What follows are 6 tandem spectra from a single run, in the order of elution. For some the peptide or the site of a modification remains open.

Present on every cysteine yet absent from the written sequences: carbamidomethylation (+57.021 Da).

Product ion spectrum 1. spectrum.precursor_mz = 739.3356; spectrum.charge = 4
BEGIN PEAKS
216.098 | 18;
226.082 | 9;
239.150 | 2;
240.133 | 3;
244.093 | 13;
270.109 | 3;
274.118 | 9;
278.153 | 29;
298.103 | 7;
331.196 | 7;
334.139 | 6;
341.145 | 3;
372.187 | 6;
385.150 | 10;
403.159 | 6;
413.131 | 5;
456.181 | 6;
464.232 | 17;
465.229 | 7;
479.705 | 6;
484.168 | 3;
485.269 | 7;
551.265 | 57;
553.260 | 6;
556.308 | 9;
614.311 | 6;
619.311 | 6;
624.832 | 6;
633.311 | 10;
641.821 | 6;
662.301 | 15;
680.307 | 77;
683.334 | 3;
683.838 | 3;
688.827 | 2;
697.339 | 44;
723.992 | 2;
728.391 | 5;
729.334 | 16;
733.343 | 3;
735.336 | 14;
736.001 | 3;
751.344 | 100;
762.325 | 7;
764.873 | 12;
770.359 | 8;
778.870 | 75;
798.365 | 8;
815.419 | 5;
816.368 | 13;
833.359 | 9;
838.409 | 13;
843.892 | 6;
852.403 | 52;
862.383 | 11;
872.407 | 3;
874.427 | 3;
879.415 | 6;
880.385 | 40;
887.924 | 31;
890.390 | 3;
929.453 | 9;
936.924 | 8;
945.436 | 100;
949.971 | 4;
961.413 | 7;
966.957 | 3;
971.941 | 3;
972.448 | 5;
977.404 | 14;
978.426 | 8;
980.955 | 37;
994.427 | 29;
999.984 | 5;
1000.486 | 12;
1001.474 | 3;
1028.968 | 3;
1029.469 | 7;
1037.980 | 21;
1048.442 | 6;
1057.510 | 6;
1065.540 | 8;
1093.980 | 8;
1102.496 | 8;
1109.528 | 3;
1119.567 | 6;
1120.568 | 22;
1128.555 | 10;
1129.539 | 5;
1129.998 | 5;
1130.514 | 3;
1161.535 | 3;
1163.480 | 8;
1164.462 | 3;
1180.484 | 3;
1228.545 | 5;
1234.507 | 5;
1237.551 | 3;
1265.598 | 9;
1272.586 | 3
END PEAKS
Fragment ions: 278.15 (y2); 464.23 (y3); 551.27 (y4); 680.31 (y5); 751.34 (y6); 880.39 (y7); 994.43 (y8); 1180.48 (y10); 372.19 (b3); 485.27 (b4); 614.31 (b5); 729.33 (b6); 816.37 (b7); 929.45 (b8); 465.23 (b8²⁺); 1057.51 (b9); 1128.56 (b10); 1265.60 (b11); 633.31 (b11²⁺); 697.34 (b12²⁺); 778.87 (b13²⁺); 852.40 (b14²⁺); 887.92 (b15²⁺); 945.44 (b16²⁺); 980.96 (b17²⁺); 1037.98 (b18²⁺); 1102.50 (b19²⁺); 735.34 (b19³⁺); 662.30 (y5-H2O); 733.34 (y6-H2O); 862.38 (y7-H2O); 977.40 (y8-NH3); 1048.44 (y9-NH3); 1163.48 (y10-NH3); 1234.51 (y11-NH3); 239.15 (b2-H2O); 240.13 (b2-NH3); 798.37 (b7-H2O); 688.83 (b12-NH3²⁺); 770.36 (b13-NH3²⁺); 843.89 (b14-NH3²⁺); 879.42 (b15-NH3²⁺); 936.92 (b16-NH3²⁺); 971.94 (b17-H2O²⁺); 972.45 (b17-NH3²⁺); 1028.97 (b18-H2O²⁺); 1029.47 (b18-NH3²⁺); 1093.98 (b19-NH3²⁺); 1237.55 (b22-NH3²⁺); 216.10 (QD-CO internal); 244.09 (QD internal); 274.12 (SW internal); 334.14 (FAD internal); 385.15 (ESW-H2O internal); 403.16 (ESW internal)
Candidate: KQDLEDSLQAHQYFADANEAESWMK [99%]
Mods: none
Chemical formula: C128H188N34O45S
Theoretical neutral mass: 2953.3189 Da
Precursor mass error: -1.9 ppm
Protein match: Spectrin alpha chain (NEZAVI_LOCUS11186, A0A9P0HHY6)
Protein positions: 886-910
Order taken from the database: K1-D3, M24-K25

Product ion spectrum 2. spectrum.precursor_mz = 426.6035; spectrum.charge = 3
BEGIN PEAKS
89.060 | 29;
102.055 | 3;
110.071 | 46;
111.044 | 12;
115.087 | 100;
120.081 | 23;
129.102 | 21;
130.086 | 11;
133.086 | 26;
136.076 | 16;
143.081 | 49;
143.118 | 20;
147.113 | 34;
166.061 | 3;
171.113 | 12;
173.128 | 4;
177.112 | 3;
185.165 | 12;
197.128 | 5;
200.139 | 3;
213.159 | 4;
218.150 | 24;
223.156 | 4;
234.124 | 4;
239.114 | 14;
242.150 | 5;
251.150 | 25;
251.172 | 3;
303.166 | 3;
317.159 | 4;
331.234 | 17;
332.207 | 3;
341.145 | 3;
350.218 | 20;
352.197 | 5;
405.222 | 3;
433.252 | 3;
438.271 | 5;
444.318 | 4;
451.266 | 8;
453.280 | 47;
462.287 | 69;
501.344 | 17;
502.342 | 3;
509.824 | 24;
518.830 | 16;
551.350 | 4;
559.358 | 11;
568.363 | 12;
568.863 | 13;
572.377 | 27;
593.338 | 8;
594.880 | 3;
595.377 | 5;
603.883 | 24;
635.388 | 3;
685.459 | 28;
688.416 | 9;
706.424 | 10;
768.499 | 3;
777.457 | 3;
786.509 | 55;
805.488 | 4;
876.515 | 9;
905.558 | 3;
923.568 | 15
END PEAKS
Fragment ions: 147.11 (y1); 218.15 (y2); 331.23 (y3); 444.32 (y4); 501.34 (y5); 251.17 (y5²⁺); 572.38 (y6); 685.46 (y7); 786.51 (y8); 923.57 (y9); 462.29 (y9²⁺); 518.83 (y10²⁺); 568.36 (y11²⁺); 603.88 (y12²⁺); 143.08 (b2); 242.15 (b3); 593.34 (b6); 706.42 (b7); 777.46 (b8); 129.10 (y1-H2O); 130.09 (y1-NH3); 200.14 (y2-H2O); 768.50 (y8-H2O); 905.56 (y9-H2O); 453.28 (y9-H2O²⁺); 509.82 (y10-H2O²⁺); 559.36 (y11-H2O²⁺); 594.88 (y12-H2O²⁺); 688.42 (b7-H2O); 115.09 (a2); 143.12 (AV-CO internal); 171.11 (AV internal); 185.17 (VL-CO internal); 213.16 (VL internal); 223.16 (LH-CO internal); 239.11 (HT internal); 251.15 (LH internal); 350.22 (VLH internal); 352.20 (LHT internal); 451.27 (VLHT internal); 110.07 (immonium H); 568.86 (y11²⁺ 13C)
Candidate: AAVLHTLAGLLAK [99%]
Mods: none
Chemical formula: C59H104N16O15
Theoretical neutral mass: 1276.7867 Da
Precursor mass error: +1.5 ppm
Protein match: TOG domain-containing protein (NEZAVI_LOCUS11281, A0A9P0HI52)
Protein positions: 2303-2315
Order taken from the database: none

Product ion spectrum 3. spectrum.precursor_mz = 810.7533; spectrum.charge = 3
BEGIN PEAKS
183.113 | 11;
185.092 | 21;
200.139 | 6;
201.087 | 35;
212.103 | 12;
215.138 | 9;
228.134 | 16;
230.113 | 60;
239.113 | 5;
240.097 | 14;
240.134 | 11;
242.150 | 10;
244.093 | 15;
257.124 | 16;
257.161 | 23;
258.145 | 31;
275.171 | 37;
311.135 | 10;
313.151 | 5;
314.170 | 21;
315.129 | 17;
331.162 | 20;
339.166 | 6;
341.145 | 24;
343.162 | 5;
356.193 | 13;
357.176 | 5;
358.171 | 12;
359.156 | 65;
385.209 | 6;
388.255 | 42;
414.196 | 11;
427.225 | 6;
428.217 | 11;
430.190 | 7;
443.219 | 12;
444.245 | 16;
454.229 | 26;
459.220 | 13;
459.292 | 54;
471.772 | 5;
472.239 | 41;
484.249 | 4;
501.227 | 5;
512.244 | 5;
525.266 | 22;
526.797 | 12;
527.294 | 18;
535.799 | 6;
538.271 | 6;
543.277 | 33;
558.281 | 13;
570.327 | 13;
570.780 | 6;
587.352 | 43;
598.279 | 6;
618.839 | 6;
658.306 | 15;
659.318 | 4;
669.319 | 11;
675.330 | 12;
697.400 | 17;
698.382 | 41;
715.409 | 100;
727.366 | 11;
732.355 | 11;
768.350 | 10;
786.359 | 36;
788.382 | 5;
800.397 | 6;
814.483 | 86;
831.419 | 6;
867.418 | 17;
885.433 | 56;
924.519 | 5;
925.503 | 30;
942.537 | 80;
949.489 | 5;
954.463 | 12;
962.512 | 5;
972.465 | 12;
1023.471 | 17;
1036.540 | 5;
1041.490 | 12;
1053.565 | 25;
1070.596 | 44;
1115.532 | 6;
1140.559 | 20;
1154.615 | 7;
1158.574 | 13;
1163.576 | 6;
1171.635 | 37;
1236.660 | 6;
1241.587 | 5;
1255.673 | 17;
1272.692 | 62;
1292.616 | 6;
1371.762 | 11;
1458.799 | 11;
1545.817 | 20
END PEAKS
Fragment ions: 275.17 (y2); 388.26 (y3); 459.29 (y4); 587.35 (y5); 715.41 (y6); 814.48 (y7); 942.54 (y8); 471.77 (y8²⁺); 1070.60 (y9); 535.80 (y9²⁺); 1171.64 (y10); 1272.69 (y11); 1371.76 (y12); 1458.80 (y13); 1545.82 (y14); 1036.54 (y19²⁺); 230.11 (b3); 359.16 (b4); 472.24 (b5); 543.28 (b6); 658.31 (b7); 786.36 (b8); 885.43 (b9); 972.47 (b10); 1158.57 (b12); 257.16 (y2-H2O); 258.15 (y2-NH3); 570.33 (y5-NH3); 698.38 (y6-NH3); 925.50 (y8-NH3); 1053.57 (y9-NH3); 527.29 (y9-NH3²⁺); 1154.62 (y10-NH3); 1255.67 (y11-NH3); 212.10 (b3-H2O); 341.15 (b4-H2O); 454.23 (b5-H2O); 525.27 (b6-H2O); 768.35 (b8-H2O); 867.42 (b9-H2O); 954.46 (b10-H2O); 1041.49 (b11-H2O); 1140.56 (b12-H2O); 1241.59 (b13-H2O); 331.16 (a4); 444.25 (a5); 200.14 (QV-CO internal); 201.09 (AE internal); 228.13 (QV internal); 242.15 (LQ internal); 244.09 (DQ internal); 257.12 (QQ internal); 314.17 (AEL internal); 315.13 (ADQ internal); 343.16 (DQV internal); 356.19 (QQV internal); 358.17 (TQQ internal); 385.21 (AAEL internal); 414.20 (ADQV internal); 428.22 (LADQ internal); 430.19 (DQVS internal); 459.22 (TTQQ internal); 484.25 (QQVQ internal)
Candidate: SAAELADQVSSVTTQQVQQALQK [99%]
Mods: none
Chemical formula: C101H172N30O39
Theoretical neutral mass: 2429.2398 Da
Precursor mass error: -0.7 ppm
Protein match: Cytochrome b-c1 complex subunit 2, mitochondrial (NEZAVI_LOCUS8330, A0A9P0HBH9)
Protein positions: 395-417
Order taken from the database: S1-A3, Q22-K23

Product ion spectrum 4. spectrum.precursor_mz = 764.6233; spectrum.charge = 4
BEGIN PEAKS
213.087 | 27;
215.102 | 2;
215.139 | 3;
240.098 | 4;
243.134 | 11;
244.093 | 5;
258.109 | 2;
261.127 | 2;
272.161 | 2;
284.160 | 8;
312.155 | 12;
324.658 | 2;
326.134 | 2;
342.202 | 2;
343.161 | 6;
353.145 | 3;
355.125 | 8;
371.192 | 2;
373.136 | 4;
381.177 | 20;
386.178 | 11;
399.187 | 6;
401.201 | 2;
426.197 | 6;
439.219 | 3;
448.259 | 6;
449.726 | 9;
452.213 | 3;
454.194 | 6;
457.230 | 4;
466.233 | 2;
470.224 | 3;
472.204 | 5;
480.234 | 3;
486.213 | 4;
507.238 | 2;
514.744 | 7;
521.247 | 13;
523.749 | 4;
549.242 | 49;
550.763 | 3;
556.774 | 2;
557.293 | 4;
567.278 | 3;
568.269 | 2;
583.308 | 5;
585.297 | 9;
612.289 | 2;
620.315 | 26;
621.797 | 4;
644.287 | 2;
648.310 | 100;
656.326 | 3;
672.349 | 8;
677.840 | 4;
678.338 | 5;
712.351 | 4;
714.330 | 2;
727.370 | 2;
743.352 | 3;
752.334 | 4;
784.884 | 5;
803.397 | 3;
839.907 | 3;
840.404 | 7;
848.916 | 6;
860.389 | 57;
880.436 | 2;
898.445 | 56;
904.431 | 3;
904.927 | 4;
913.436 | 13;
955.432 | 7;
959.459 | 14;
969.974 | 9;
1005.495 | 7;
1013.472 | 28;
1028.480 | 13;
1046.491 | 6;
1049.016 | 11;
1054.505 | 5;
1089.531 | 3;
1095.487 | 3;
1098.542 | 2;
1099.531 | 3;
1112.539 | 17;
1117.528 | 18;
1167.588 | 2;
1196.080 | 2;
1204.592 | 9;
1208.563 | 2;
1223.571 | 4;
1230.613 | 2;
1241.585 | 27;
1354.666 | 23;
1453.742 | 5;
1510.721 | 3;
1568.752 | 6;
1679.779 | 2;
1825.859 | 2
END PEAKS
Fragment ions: 448.26 (y4); 672.35 (y6); 401.20 (y7²⁺); 898.45 (y8); 449.73 (y8²⁺); 1013.47 (y9); 507.24 (y9²⁺); 1112.54 (y10); 556.77 (y10²⁺); 1241.59 (y11); 1354.67 (y12); 677.84 (y12²⁺); 1453.74 (y13); 727.37 (y13²⁺); 1568.75 (y14); 784.88 (y14²⁺); 848.92 (y15²⁺); 1825.86 (y16); 913.44 (y16²⁺); 969.97 (y17²⁺); 1005.50 (y18²⁺); 1049.02 (y19²⁺); 1098.54 (y20²⁺); 1204.59 (y22²⁺); 803.40 (y22³⁺); 386.18 (b3); 549.24 (b4); 648.31 (b5); 324.66 (b5²⁺); 860.39 (b7); 959.46 (b8); 480.23 (b8²⁺); 1046.49 (b9); 523.75 (b9²⁺); 1117.53 (b10); 1230.61 (b11); 880.44 (y8-H2O); 1223.57 (y11-H2O); 612.29 (y11-H2O²⁺); 839.91 (y15-H2O²⁺); 840.40 (y15-NH3²⁺); 904.43 (y16-H2O²⁺); 904.93 (y16-NH3²⁺); 1089.53 (y20-H2O²⁺); 1196.08 (y22-NH3²⁺); 1028.48 (b9-H2O); 514.74 (b9-H2O²⁺); 521.25 (a4); 620.32 (a5); 213.09 (PD internal); 215.10 (DV internal); 215.14 (LE-CO internal); 240.10 (EQ-H2O internal); 243.13 (LE internal); 244.09 (QD internal); 258.11 (EQ internal); 272.16 (SAL internal); 312.16 (VPD internal); 342.20 (VIE internal); 343.16 (QDV internal); 355.13 (EQD-H2O internal); 371.19 (LEQ internal); 373.14 (EQD internal); 399.19 (PDVS internal); 457.23 (DVIE internal); 470.22 (PDVSA internal); 472.20 (EQDV internal); 583.31 (PDVSAL internal); 678.34 (y12²⁺ 13C)
Candidate: RDNYVPDVSALEQDVIEVDPESHGMLK [99%]
Mods: none
Chemical formula: C131H207N35O47S
Theoretical neutral mass: 3054.4604 Da
Precursor mass error: +1.2 ppm
Protein match: Small ribosomal subunit protein eS17 (NEZAVI_LOCUS11245, A0A9P0HI93)
Protein positions: 81-107
Order taken from the database: R1-N3, P6-D7, S22-H23, G24-K27

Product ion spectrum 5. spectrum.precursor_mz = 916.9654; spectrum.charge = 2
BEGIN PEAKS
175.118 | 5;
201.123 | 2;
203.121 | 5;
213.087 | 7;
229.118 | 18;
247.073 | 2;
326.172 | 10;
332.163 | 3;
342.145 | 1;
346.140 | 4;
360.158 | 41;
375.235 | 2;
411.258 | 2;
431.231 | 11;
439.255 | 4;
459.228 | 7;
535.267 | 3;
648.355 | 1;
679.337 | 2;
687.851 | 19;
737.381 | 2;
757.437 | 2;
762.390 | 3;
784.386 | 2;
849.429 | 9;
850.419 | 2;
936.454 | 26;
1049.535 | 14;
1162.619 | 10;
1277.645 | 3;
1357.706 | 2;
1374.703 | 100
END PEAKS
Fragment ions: 175.12 (y1); 375.24 (y3); 535.27 (y4); 648.36 (y5); 762.39 (y6); 849.43 (y7); 936.45 (y8); 1049.54 (y9); 1162.62 (y10); 1277.65 (y11); 1374.70 (y12); 687.85 (y12²⁺); 737.38 (y13²⁺); 229.12 (b2); 360.16 (b3); 459.23 (b4); 784.39 (b7); 679.34 (y12-NH3²⁺); 342.15 (b3-H2O); 201.12 (a2); 332.16 (a3); 431.23 (a4); 213.09 (PD internal); 247.07 (DM internal); 326.17 (PDL internal); 346.14 (DMV internal); 439.26 (PDLL internal)
Candidate: IDMVPDLLSSNLCSLR [99%]
Mods: only the fixed ones
Chemical formula: C77H133N21O26S2
Theoretical neutral mass: 1831.9172 Da
Precursor mass error: -0.5 ppm
Protein match: Protein DIS3 homolog (NEZAVI_LOCUS10016, A0A9P0MMG4)
Protein positions: 514-529
Order taken from the database: I1-D2, S14-L15

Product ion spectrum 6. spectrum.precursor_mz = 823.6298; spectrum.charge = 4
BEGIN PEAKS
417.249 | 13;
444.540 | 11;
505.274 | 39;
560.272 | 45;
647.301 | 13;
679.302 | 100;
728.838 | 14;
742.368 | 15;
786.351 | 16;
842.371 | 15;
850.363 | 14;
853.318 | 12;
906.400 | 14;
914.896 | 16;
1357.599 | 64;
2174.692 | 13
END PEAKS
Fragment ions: 505.27 (y4); 1357.60 (y12); 679.30 (y12²⁺); 728.84 (y13²⁺); 786.35 (y14²⁺); 914.90 (y16²⁺); 560.27 (PSFLD internal); 647.30 (PSFLDS internal)
Candidate: LVPSFLDSLFDNDEQDVPEGHDSTEPFNK [60%]

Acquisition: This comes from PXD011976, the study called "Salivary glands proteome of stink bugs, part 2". The sample comes from Nezara viridula. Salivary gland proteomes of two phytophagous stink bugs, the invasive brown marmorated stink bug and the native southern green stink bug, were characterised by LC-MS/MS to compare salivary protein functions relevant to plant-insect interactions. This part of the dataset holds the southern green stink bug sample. Protein digestion was performed with trypsin. The measurements were made on Q Exactive Plus.